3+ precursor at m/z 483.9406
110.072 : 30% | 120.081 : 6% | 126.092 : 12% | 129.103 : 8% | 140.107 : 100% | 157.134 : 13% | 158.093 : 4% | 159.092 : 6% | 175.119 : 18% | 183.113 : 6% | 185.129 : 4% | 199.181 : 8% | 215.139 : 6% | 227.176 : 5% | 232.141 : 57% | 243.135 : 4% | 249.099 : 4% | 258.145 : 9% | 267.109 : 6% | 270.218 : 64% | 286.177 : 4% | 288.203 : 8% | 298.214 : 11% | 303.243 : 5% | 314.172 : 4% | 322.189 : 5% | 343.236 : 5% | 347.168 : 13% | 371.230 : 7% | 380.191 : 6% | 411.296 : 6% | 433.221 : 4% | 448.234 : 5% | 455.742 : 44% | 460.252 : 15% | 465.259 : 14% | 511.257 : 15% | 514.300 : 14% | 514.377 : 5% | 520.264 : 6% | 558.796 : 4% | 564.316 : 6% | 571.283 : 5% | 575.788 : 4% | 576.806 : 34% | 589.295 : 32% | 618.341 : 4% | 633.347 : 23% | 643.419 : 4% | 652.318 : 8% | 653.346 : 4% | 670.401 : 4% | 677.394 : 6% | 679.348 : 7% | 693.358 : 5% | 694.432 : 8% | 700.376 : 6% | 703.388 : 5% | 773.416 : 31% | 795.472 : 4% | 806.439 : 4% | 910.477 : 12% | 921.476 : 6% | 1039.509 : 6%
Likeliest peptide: K(prop)LLEHK(prop)EIDGR
Probability correct: 0.75
Runners-up: (prop)-KLLEHK(prop)EIDGR (prob. 0.15)
Protein match: 26S proteasome regulatory subunit 10B (PSMC6, P62333)
Position in protein: 15-25
What each peak is for the leading candidate: 110.07 Imm-H | 157.13 a1 | 158.09 y1-NH3 | 175.12 y1 | 199.18 int(LL-CO) | 215.14 int(LE-CO) | 227.18 int(LL) | 232.14 y2 | 243.14 int(LE) | 249.10 int(EH-H2O) | 267.11 int(EH) | 270.22 a2 | 286.18 int(K(prop)E-CO) | 298.21 b2 | 314.17 int(K(prop)E) | 322.19 int(HK(prop)) | 347.17 y3 | 380.19 int(LEH) | 411.30 b3 | 455.74 y7 2+ | 460.25 y4 | 511.26 y8-H2O 2+ | 520.26 y8 2+ | 564.32 int(LEHK(prop)) | 571.28 y5-H2O | 576.81 y9 2+ | 589.30 y5 | 633.35 y10 2+ | 677.39 b5 | 773.42 y6 | 910.48 y7 | 1039.51 y8

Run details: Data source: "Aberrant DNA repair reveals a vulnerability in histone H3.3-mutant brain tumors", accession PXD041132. This sample is of Homo sapiens origin. Sample details: strain: U2OS; material: cells (histone gel bands from total extract). Digestion enzyme: trypsin. These are HCD spectra acquired on Q Exactive HF.